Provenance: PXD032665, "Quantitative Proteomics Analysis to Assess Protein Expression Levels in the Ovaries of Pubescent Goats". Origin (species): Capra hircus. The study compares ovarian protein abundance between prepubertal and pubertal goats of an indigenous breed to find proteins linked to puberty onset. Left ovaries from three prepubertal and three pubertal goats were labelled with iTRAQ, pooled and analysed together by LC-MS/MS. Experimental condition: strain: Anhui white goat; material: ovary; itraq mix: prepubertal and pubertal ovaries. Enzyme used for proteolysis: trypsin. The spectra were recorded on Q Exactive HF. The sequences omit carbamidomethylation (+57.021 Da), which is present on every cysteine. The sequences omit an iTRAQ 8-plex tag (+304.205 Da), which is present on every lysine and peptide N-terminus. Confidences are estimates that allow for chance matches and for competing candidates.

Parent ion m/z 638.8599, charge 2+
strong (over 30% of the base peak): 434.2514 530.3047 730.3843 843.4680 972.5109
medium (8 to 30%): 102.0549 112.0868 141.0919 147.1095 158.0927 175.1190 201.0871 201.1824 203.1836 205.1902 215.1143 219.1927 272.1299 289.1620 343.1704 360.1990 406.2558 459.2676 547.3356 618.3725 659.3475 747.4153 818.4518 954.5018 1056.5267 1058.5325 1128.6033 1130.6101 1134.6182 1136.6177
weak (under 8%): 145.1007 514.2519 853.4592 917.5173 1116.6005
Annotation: 175.1190 (y(1)), 289.1620 (y(3)), 360.1990 (y(4)), 459.2676 (y(5)), 530.3047 (y(6)), 659.3475 (y(7)), 730.3843 (y(8)), 843.4680 (y(9)), 434.2514 (b(1)), 547.3356 (b(2)), 618.3725 (b(3)), 747.4153 (b(4)), 818.4518 (b(5)), 917.5173 (b(6)), 158.0927 (y(1)-NH3), 215.1143 (y(2)-NH3), 343.1704 (y(4)-NH3), 406.2558 (a(1)), 201.0871 (int(AE)), 102.0549 (immonium E), 112.0868 (immonium R-NH3)
Rank 1: ELAEAVAGGR, probability 99%
Modifications: only the fixed ones
Molecular formula: C47[13C]7H93N16[15N]O18
Mass error: -2.9 ppm
Backbone bonds with an ion: 8 of 9